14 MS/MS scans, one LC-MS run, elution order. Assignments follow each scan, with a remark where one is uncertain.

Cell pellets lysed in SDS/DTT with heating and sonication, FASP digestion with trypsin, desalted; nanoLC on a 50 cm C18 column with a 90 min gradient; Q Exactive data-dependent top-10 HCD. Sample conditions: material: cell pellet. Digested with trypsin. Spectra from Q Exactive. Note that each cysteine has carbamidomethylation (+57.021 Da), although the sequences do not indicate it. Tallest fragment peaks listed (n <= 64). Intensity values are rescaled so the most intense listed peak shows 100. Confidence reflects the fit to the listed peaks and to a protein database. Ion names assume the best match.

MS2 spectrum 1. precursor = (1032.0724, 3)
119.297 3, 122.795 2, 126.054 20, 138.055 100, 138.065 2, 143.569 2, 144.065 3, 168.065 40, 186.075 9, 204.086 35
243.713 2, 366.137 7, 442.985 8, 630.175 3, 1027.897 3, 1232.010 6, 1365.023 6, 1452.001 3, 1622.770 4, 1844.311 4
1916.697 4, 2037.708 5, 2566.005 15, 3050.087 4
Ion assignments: no ion series assigned
Best hit: not identified

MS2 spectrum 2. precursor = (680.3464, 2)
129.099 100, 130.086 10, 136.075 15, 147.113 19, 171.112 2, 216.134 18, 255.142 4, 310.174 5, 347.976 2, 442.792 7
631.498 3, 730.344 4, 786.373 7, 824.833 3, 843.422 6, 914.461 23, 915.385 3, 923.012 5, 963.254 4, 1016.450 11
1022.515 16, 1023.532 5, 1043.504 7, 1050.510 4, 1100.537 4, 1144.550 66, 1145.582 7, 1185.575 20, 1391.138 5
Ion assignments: no ion series assigned
Best hit: unknown

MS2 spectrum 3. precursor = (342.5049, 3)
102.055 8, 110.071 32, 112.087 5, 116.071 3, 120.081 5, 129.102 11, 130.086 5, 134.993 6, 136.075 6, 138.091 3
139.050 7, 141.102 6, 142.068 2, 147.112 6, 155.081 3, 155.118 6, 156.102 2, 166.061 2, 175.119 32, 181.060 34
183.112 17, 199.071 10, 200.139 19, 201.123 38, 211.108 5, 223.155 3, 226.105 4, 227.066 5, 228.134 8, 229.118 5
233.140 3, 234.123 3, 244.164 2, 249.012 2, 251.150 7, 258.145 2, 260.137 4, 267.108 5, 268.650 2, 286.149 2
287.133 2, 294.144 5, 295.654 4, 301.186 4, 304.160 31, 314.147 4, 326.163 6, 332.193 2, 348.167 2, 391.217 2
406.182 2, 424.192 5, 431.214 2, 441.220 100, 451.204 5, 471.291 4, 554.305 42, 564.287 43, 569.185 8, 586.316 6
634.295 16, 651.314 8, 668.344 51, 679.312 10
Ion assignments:
| m/z | ion |
|---|---|
| 102.055 | a1 |
| 110.071 | imm. H |
| 112.087 | imm. R-NH3 |
| 175.119 | y1 |
| 200.139 | int. LN-CO |
| 201.123 | int. DL-CO |
| 223.155 | int. LH-CO |
| 227.066 | b2-H2O |
| 228.134 | int. LN |
| 229.118 | int. DL |
| 251.150 | int. LH |
| 267.108 | int. HE |
| 268.650 | y4-H2O^2+ |
| 286.149 | y2-H2O |
| 287.133 | y2-NH3 |
| 304.160 | y2 |
| 326.163 | y5-NH3^2+ |
| 391.217 | y6^2+ |
| 424.192 | y3-NH3 |
| 441.220 | y3 |
| 554.305 | y4 |
| 651.314 | y5-NH3 |
| 668.344 | y5 |
Best hit: EDLNLHER
Confidence: 0.99
Modified residues: none
Molecular formula: C42H68N14O16

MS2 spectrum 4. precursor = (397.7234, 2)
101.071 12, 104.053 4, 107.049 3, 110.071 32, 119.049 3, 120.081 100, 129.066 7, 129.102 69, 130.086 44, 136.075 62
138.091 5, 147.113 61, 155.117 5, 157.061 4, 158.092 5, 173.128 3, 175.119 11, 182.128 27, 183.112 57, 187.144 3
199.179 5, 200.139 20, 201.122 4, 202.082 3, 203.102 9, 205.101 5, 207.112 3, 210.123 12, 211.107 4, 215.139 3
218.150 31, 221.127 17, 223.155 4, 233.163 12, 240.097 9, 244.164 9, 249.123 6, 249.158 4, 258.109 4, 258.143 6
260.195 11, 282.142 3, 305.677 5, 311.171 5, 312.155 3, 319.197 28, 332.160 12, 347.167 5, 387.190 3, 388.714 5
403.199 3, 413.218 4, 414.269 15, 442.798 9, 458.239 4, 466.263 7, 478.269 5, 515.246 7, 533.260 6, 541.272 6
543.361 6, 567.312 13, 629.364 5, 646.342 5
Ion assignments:
| m/z | ion |
|---|---|
| 101.071 | a1 |
| 120.081 | imm. F |
| 129.102 | y1-H2O |
| 130.086 | y1-NH3 |
| 147.113 | y1 |
| 200.139 | a2 |
| 201.122 | y2-NH3 |
| 210.123 | b2-H2O |
| 211.107 | b2-NH3 |
| 218.150 | y2 |
| 221.127 | int. TF-CO |
| 249.123 | int. TF |
| 311.171 | b3-H2O |
| 312.155 | b3-NH3 |
| 319.197 | y3 |
| 388.714 | parent-H2O^2+ |
| 458.239 | b4-H2O |
| 466.263 | y4 |
| 567.312 | y5 |
Best hit: QVTFTAK
Confidence: 0.90
Modified residues: none
Molecular formula: C36H59N9O11

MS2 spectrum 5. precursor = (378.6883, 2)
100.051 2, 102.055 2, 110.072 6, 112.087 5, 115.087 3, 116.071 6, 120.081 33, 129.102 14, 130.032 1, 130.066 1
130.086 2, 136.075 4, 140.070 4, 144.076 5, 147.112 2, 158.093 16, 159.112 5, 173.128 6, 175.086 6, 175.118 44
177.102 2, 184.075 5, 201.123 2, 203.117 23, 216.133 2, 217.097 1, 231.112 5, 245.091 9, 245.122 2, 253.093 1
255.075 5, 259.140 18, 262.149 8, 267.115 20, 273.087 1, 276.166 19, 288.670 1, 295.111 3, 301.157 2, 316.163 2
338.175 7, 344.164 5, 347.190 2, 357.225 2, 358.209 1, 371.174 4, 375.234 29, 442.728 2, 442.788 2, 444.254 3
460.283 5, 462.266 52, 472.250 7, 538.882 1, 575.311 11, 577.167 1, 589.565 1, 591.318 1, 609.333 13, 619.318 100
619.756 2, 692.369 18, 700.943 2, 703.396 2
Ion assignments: no ion series assigned
Best hit: no confident match

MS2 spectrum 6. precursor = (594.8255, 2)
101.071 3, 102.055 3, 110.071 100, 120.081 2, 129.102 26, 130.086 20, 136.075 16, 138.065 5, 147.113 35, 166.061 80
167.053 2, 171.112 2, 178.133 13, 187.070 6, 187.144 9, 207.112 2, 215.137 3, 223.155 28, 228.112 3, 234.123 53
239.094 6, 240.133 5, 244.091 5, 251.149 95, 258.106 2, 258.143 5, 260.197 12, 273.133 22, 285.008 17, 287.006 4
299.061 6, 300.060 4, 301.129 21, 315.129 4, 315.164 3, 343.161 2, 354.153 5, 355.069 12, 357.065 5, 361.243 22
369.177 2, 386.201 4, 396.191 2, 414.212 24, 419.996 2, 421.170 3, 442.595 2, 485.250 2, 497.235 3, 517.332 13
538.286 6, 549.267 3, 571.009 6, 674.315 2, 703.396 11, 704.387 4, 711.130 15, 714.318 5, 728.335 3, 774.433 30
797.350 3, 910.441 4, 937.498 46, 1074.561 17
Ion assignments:
| m/z | ion |
|---|---|
| 102.055 | imm. E |
| 110.071 | imm. H |
| 129.102 | y1-H2O |
| 130.086 | y1-NH3 |
| 136.075 | imm. Y |
| 147.113 | y1 |
| 187.070 | int. GE |
| 187.144 | int. TL-CO |
| 215.137 | int. TL |
| 223.155 | a2 |
| 240.133 | int. GVT-H2O |
| 244.091 | int. GEG |
| 251.149 | b2 |
| 258.106 | int. AGE |
| 258.143 | int. GVT |
| 260.197 | y2 |
| 273.133 | int. HY-CO |
| 301.129 | int. HY |
| 315.129 | int. AGEG |
| 343.161 | int. GEGV |
| 361.243 | y3 |
| 414.212 | b3 |
| 421.170 | int. YAGE |
| 485.250 | b4 |
| 517.332 | y5 |
| 703.396 | y7 |
| 728.335 | b7 |
| 774.433 | y8 |
| 910.441 | b9-H2O |
| 937.498 | y9 |
| 1074.561 | y10 |
Best hit: IHYAGEGVTLK with an M+1 precursor
Confidence: 0.90
Modified residues: none
Molecular formula: C54H86N14O16

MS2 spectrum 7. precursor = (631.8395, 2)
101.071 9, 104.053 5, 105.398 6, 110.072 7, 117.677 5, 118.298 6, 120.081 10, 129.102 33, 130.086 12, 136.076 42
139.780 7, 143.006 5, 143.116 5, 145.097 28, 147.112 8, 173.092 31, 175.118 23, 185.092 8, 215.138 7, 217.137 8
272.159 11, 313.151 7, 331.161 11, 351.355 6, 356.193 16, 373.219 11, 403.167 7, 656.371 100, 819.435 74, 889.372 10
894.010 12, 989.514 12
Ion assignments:
| m/z | ion |
|---|---|
| 136.076 | imm. Y |
| 145.097 | a2 |
| 173.092 | b2 |
| 175.118 | y1 |
| 185.092 | int. PS |
| 272.159 | int. TGI |
| 313.151 | b4-H2O |
| 331.161 | b4 |
| 356.193 | y3-NH3 |
| 373.219 | y3 |
| 656.371 | y6 |
| 819.435 | y7 |
Best hit: TATGIYPSVPTR
Confidence: 0.95
Modified residues: none
Molecular formula: C56H91N15O18

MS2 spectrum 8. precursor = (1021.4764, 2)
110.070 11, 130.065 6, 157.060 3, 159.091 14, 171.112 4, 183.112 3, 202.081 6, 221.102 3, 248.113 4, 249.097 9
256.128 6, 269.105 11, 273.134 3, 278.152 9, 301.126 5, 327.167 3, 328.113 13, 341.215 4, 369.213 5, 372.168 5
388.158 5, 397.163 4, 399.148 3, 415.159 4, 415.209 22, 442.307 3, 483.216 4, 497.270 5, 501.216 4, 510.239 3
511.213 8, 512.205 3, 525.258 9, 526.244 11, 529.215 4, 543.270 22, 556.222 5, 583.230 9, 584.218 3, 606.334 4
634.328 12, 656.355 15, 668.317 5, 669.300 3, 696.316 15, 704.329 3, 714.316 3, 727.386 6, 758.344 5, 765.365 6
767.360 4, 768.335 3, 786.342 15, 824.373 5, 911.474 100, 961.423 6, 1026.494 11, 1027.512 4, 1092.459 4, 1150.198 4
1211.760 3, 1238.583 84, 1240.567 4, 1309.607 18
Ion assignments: no ion series assigned
Best hit: none found
Part of the spectrum fits: LGSSSNWAPDDPSAIQHMK (2+, m/z 1020.97): b2 171.112, y2 278.152, y3 415.209, y4 543.270, y5 656.355, y8 911.474, y11 1238.583

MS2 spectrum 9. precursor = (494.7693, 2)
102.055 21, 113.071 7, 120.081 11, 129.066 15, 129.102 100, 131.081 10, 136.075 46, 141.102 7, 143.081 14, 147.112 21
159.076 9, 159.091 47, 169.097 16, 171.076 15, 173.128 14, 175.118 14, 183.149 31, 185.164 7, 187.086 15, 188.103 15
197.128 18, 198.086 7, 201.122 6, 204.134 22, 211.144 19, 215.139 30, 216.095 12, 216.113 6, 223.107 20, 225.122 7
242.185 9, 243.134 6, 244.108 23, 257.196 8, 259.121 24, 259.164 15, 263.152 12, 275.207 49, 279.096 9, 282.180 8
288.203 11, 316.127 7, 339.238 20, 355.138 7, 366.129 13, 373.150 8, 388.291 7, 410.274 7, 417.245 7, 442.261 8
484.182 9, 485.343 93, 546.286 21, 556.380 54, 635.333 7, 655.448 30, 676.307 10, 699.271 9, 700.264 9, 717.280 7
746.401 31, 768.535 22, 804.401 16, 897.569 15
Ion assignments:
| m/z | ion |
|---|---|
| 102.055 | a1 |
| 175.118 | y1 |
| 215.139 | a2 |
| 225.122 | b2-H2O |
| 243.134 | b2 |
| 288.203 | y2 |
| 417.245 | y3 |
| 546.286 | y4 |
| 746.401 | y6 |
Best hit: ELSLEEIR
Confidence: 0.80
Another precursor seems to contribute: NTEGWELVAPIKK (3+, m/z 495.61): y1 147.112, b2 216.095, y2 275.207, y3 388.291, y4 485.343, y5 556.380, y6 655.448, b6 717.280, y7 768.535, y8 897.569

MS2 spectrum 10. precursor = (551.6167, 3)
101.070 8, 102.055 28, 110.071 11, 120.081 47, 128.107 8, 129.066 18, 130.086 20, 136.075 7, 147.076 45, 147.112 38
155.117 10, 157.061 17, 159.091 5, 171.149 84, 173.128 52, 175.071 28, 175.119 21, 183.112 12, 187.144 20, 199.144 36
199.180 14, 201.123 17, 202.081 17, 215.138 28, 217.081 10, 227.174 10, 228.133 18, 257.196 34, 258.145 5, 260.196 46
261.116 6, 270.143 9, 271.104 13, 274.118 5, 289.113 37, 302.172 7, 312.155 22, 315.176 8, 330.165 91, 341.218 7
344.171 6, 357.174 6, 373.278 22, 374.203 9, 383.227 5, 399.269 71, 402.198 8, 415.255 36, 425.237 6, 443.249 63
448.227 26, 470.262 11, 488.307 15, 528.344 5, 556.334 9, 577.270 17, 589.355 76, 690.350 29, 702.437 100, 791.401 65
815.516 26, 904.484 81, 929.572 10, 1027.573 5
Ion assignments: no ion series assigned
Best hit: unidentified
Part of the spectrum fits: SSNIITDIIK (2+, m/z 552.32): y1 147.112, b2 175.071, y2 260.196, b3 289.113, b4 402.198, y4 488.307, y5 589.355, y6 702.437, y8 929.572

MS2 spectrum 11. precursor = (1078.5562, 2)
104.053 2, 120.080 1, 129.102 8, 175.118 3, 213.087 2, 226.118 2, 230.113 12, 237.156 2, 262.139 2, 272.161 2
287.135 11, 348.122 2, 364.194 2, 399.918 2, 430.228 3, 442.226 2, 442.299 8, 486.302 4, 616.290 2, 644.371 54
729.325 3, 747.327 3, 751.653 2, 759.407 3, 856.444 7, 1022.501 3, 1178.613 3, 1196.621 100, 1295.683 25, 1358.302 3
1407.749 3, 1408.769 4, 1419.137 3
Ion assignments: no ion series assigned
Best hit: no peptide assigned
Part of the spectrum fits: TQGLTDMIVPATAPDGTPITR (2+, m/z 1078.06): y1 175.118, b2 230.113, b3 287.135, y4 486.302, b6 616.290, y6 644.371, y12 1196.621

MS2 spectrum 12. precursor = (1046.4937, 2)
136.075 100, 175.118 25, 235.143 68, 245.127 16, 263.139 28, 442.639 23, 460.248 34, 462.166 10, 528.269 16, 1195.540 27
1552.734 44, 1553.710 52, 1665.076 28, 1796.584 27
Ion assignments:
| m/z | ion |
|---|---|
| 136.075 | imm. Y |
| 175.118 | y1 |
| 235.143 | a2 |
| 245.127 | b2-H2O |
| 263.139 | b2 |
| 460.248 | y4 |
| 1195.540 | y10 |
| 1552.734 | y13 |
Best hit: YVYNPFLFVNMEDAVDR
Confidence: 0.90
Modified residues: none
Molecular formula: C97H138N22O28S

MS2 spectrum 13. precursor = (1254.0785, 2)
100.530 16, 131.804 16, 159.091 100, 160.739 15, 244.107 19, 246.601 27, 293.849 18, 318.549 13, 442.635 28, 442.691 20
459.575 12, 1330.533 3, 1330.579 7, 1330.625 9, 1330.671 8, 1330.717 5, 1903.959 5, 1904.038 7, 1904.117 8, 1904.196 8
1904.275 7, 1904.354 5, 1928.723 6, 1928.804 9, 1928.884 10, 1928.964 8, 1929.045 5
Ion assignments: no ion series assigned
Best hit: no reliable match

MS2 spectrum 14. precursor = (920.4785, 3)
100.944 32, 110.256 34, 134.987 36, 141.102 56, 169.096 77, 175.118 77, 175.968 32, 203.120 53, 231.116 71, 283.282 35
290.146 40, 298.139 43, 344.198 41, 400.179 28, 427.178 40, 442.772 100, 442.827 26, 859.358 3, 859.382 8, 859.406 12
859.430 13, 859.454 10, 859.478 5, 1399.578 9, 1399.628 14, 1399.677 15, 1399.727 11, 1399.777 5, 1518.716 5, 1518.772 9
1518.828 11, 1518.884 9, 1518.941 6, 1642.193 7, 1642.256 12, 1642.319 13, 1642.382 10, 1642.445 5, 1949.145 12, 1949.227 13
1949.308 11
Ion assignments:
| m/z | ion |
|---|---|
| 175.118 | y1 |
| 203.120 | a2 |
| 231.116 | b2 |
| 290.146 | y2 |
| 298.139 | int. PAE |
| 344.198 | b3 |
| 859.430 | y8 |
Best hit: MVLIIDYAETVIPAEEIGNLDAVDR
Confidence: 0.45